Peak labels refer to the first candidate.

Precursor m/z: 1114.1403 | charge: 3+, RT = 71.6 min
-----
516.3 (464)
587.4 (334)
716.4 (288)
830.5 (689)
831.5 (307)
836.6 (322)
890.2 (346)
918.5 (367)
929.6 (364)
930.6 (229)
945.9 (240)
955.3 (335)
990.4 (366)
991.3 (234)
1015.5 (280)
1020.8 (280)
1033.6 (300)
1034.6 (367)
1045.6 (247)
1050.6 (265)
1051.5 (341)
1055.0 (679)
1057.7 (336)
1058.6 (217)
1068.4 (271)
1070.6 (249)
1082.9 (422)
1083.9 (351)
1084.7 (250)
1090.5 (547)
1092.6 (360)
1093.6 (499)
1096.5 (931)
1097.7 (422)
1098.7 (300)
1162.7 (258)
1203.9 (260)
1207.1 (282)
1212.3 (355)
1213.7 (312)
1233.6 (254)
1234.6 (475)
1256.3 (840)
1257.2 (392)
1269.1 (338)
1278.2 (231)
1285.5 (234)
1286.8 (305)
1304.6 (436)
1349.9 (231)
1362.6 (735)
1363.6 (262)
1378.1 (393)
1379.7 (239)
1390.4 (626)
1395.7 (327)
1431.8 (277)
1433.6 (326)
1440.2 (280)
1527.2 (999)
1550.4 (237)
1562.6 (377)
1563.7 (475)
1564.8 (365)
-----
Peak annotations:
516.3 y4+
587.4 y5+
830.5 y8+
929.6 y9+
1057.7 y10+
890.2 y17++
1212.3 y23++
1390.4 y27++
918.5 b9+
1033.6 b10+
1162.7 b11+
1233.6 b12+
1362.6 b13+
1433.6 b14+
1562.6 b15+
1256.3 b24++
1045.6 y20-H2O++
716.4 b7-H2O+
1015.5 b10-H2O+
831.5 y8+ isotope
930.6 y9+ isotope
1058.6 y10+ isotope
1363.6 b13+ isotope
Candidate: M[+15.9949]DSIVGDAIDEAEAEDM[+15.9949]GDESAQVDGAANINR
Reliability: 90%
Calculated monoisotopic mass: 3339.3991 Da; Precursor error: -0.0 ppm; Explained intensity: 37%; Backbone bonds with an ion: 13 of 31; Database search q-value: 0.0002; Measured neutral mass: 3339.399 Da; Residues whose order the peaks leave open: M1-V5, G6-I9, D16-A22, D25-A27, N29-R32

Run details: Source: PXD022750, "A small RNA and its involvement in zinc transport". This sample is of Haloferax volcanii origin. Sample conditions: strain: H66; genotype: wild type; material: cells; extract: cytosolic fraction; medium: Hv-Ca medium with uracil; time: exponential phase (OD650 0.6-0.74). enzyme=trypsin. Mass spectrometer LTQ Orbitrap Velos, fragmentation CID. Fragment m/z values are accurate only to about 0.5.